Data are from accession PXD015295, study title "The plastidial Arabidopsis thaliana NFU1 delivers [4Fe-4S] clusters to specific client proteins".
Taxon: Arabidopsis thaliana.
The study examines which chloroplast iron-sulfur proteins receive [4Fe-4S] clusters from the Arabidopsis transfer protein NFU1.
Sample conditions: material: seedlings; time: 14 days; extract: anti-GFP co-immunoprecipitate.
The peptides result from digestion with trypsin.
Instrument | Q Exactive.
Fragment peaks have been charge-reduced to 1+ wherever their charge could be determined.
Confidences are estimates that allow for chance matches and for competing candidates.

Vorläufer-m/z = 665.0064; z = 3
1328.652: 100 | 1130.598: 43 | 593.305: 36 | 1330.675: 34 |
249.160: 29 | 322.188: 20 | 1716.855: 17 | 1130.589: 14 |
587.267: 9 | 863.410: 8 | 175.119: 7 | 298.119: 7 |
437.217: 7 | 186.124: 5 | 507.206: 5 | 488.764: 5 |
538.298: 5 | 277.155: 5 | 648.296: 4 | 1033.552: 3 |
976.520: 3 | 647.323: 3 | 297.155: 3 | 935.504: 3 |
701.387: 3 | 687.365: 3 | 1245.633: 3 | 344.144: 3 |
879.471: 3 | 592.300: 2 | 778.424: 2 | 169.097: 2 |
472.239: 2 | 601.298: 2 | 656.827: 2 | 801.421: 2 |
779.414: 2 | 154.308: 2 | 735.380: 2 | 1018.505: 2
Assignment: YIDDLKDPGPTGKPYSAR
Confidence in the match: secure, 99%
Close rivals: n/a
Chemical formula: C89H137N23O29; Precursor error: +1.1 ppm; Backbone bonds with an ion: 12 of 17; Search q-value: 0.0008; Measured neutral mass: 1991.997 Da
Fragment annotation:
1328.652: 100 ? | 1130.598: 43 y11 | 593.305: 36 y5 | 1330.675: 34 ? |
249.160: 29 a2 | 322.188: 20 ? | 1716.855: 17 y16 | 1130.589: 14 ? |
587.267: 9 ? | 863.410: 8 b7 | 175.119: 7 y1 | 298.119: 7 ? |
437.217: 7 ? | 186.124: 5 int(GK) | 507.206: 5 b4 | 488.764: 5 y9^2+ |
538.298: 5 int(PGPTGK) | 277.155: 5 b2 | 648.296: 4 ? | 1033.552: 3 y10 |
976.520: 3 y9 | 647.323: 3 ? | 297.155: 3 y5^2+ | 935.504: 3 ? |
701.387: 3 ? | 687.365: 3 y13^2+ | 1245.633: 3 y12 | 344.144: 3 int(IDD) |
879.471: 3 y8 | 592.300: 2 ? | 778.424: 2 y7 | 169.097: 2 ? |
472.239: 2 int(DDLK) | 601.298: 2 ? | 656.827: 2 ? | 801.421: 2 y15^2+ |
779.414: 2 ? | 154.308: 2 ? | 735.380: 2 y14-NH3^2+ | 1018.505: 2 ?